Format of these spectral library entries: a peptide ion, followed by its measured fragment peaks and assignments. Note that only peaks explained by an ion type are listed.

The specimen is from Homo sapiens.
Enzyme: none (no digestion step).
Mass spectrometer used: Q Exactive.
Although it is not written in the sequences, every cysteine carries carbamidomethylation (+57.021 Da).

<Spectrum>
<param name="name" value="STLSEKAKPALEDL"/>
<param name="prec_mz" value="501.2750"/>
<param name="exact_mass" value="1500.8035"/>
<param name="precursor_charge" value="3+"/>
<MZ>102.056 132.102 141.103 161.093 169.097 171.077 173.129 183.113 187.145 189.087 201.124 215.140 229.119 243.134 247.129 282.181 284.161 302.171 358.161 411.225 526.250 699.373 717.380 845.474 856.483 1182.634 1200.639 1237.683 1255.688 1295.724 1313.730 1352.706 1370.721</MZ>
<h>9.8 70.6 6.1 37.6 12.7 9.5 7.0 6.4 9.5 43.5 28.5 9.3 10.5 4.4 43.7 7.6 26.9 4.4 6.8 8.3 20.1 4.8 9.7 4.9 5.1 59.4 17.3 6.4 7.8 10.0 36.6 24.5 100.0</h>
<label>"immonium E" "y1" "int PA-CO" "a2" "int PA" "b2-H2O" "int LS-CO" "int LS-H2O" "int TL-CO" "b2" "int LS" "int TL" "y2-H2O" "int LE" "y2" "int PAL" "b3-H2O" "b3" "y3-H2O" "int PALE" "int PALED" "b7-H2O" "b7" "b8" "y8" "y11-H2O" "y11" "b12-H2O" "b12" "y12-H2O" "y12" "b13-H2O" "b13"</label>
</Spectrum>
Match confidence: 99%

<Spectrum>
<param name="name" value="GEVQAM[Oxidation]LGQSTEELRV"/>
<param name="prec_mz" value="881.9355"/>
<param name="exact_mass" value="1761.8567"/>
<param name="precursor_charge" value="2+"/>
<MZ>101.070 159.077 187.071 200.102 219.080 228.134 274.186 286.140 299.171 347.139 357.176 387.271 414.199 446.206 457.240 467.226 468.212 485.236 516.313 568.273 614.261 632.271 645.361 681.353 727.346 745.355 746.403 833.437 873.415 930.436 944.473 961.493 1001.495 1017.476 1018.515 1131.599 1214.641 1278.635 1285.673 1349.670 1459.718 1576.803</MZ>
<h>5.4 3.3 21.0 2.7 3.7 18.5 13.3 16.8 2.5 4.4 2.5 10.3 4.9 2.7 2.2 2.7 3.3 8.1 9.7 2.3 2.3 7.6 7.5 4.6 3.1 8.6 12.0 30.2 2.6 3.1 3.2 16.0 7.1 2.7 100.0 59.3 12.5 19.0 16.9 49.2 18.7 4.4</h>
<label>"immonium Q" "a2" "b2" "int QA" "int AM[Oxidation]" "int VQ" "y2" "b3" "int VQA" "int QAM[Oxidation]" "int EVQ" "y3" "b4" "int VQAM[Oxidation]" "a5" "b5-H2O" "b5-NH3" "b5" "y4" "b6-CH4SO" "b6-H2O" "b6" "y5" "b7-CH4SO" "b7-H2O" "b7" "y6" "y7" "p-NH3^2+" "b9" "y8-NH3" "y8" "y9-NH3" "b10" "y9" "y10" "y11-CH4SO" "y11" "y12-CH4SO" "y12" "y13-H2O" "y14"</label>
</Spectrum>
Match confidence: 99%